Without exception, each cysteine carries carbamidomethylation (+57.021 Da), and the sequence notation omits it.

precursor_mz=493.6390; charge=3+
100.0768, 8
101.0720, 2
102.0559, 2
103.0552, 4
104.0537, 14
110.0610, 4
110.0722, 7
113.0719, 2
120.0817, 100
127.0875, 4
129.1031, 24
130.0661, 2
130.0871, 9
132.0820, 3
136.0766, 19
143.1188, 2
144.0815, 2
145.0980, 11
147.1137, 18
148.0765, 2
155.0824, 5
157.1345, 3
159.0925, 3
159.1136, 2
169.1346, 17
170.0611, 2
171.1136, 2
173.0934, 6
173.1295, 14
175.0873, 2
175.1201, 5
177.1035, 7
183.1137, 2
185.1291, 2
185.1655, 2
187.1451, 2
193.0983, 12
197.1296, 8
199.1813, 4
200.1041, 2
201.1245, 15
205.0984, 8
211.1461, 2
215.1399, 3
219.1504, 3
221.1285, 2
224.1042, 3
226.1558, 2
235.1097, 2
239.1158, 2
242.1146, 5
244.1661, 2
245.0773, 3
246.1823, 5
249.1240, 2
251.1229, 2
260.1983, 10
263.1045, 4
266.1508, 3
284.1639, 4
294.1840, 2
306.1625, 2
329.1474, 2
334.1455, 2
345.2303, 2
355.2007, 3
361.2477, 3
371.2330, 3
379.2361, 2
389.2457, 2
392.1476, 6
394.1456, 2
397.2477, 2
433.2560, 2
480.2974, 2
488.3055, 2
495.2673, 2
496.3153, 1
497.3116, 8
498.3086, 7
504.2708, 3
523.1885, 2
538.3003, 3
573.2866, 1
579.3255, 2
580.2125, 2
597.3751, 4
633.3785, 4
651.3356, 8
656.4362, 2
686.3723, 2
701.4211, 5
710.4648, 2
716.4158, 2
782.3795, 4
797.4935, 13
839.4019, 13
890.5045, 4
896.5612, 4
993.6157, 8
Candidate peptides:
1. ATSLIPVSIVHTIK	0.99
Chemical formula: C68H119N17O19 | Calculated monoisotopic mass: 1477.8868 Da | Precursor mass error: +5.6 ppm | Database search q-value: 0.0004 | Protein: Sly41p (SLY41, A0A1D8PPF3) | Precursor neutral mass: 1477.895 Da | Order not shown by the fragments: A1-T2, S3-I5
Peaks accounted for: 147.1137 [y1], 260.1983 [y2], 361.2477 [y3], 498.3086 [y4], 597.3751 [y5], 710.4648 [y6], 797.4935 [y7], 896.5612 [y8], 993.6157 [y9], 497.3116 [y9++], 173.0934 [b2], 129.1031 [y1-H2O], 130.0871 [y1-NH3], 480.2974 [y4-H2O], 488.3055 [y9-H2O++], 155.0824 [b2-H2O], 242.1146 [b3-H2O], 355.2007 [b4-H2O], 145.0980 [a2], 266.1508 [int PVS-H2O], 284.1639 [int PVS], 397.2477 [int IPVS], 496.3153 [int PVSIV], 633.3785 [int PVSIVH], 110.0722 [Imm-H]
Another precursor seems to contribute: FGMFDEIK (2+, m/z 493.74): 205.0984 [b2], 504.2708 [y4], 651.3356 [y5], 782.3795 [y6], 839.4019 [y7]

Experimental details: organism=Candida albicans. Sample details: material: isolated mitochondria; extract: FASP trypsin digest. Protease for the digest: trypsin. The peptide ions were fragmented by HCD; the mass spectrometer was LTQ Orbitrap Elite.